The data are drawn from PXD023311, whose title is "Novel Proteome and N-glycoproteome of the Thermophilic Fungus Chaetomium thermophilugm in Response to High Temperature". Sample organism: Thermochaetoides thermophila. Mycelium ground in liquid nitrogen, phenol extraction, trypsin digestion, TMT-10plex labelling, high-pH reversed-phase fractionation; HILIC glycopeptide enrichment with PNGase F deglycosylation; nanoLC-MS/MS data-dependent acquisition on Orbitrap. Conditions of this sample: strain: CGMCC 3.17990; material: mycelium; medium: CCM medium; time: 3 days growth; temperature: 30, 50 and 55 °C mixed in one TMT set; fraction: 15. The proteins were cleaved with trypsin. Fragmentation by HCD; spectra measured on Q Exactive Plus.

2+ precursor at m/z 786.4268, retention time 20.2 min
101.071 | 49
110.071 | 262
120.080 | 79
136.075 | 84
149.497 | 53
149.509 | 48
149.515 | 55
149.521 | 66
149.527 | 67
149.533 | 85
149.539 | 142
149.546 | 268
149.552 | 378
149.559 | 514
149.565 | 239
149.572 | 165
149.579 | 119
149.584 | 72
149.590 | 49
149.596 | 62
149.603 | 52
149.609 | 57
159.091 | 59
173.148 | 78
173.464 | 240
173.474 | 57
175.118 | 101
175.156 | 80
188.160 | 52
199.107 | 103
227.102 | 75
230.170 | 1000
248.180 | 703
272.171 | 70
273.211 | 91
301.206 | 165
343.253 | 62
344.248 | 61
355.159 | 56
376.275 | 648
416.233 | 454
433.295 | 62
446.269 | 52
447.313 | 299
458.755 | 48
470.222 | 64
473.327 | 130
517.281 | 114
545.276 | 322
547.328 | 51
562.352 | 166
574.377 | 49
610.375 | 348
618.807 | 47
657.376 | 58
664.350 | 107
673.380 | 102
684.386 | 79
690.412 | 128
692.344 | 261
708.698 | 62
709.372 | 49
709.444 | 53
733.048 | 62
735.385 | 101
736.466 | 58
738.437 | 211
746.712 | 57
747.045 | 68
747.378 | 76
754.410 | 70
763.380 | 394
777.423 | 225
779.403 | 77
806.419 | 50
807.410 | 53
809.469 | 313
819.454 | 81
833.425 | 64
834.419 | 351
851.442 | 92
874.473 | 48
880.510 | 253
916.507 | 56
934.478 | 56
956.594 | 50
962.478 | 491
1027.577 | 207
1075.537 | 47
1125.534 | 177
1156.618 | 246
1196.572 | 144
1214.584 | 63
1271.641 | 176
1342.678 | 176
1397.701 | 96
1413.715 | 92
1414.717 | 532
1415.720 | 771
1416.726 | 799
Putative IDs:
1. [TMT6plex]-ADEFAAQYAK[TMT6plex], 0.99
Mods: a TMT 6/10/11-plex tag on the N-terminus and a TMT 6/10/11-plex tag on K10; Calculated monoisotopic mass: 1570.8397 Da; Precursor error: -0.4 ppm; Matched intensity: 45%; Cleavages seen: 9 of 9; Source protein: uS12 prolyl 3,4-dihydroxylase (CTHT_0003110, G0RZI8); Residues: 41-50; Organism: Chaetomium thermophilum; Precursor neutral mass: 1570.839 Da; Stretches of unproven order: none
Peak labels:
mz,ion
101.071,Q immonium
120.080,F immonium
136.075,Y immonium
230.170,whole tag
273.211,a1
301.206,b1
376.275,y1
416.233,b2
447.313,y2
517.281,a3
545.276,b3
610.375,y3
664.350,a4
692.344,b4
735.385,a5
738.437,y4
763.380,b5
777.423,precursor-H2O²⁺
806.419,a6
809.469,y5
834.419,b6
880.510,y6
934.478,a7
962.478,b7
1027.577,y7
1125.534,b8
1156.618,y8
1196.572,b9
1271.641,y9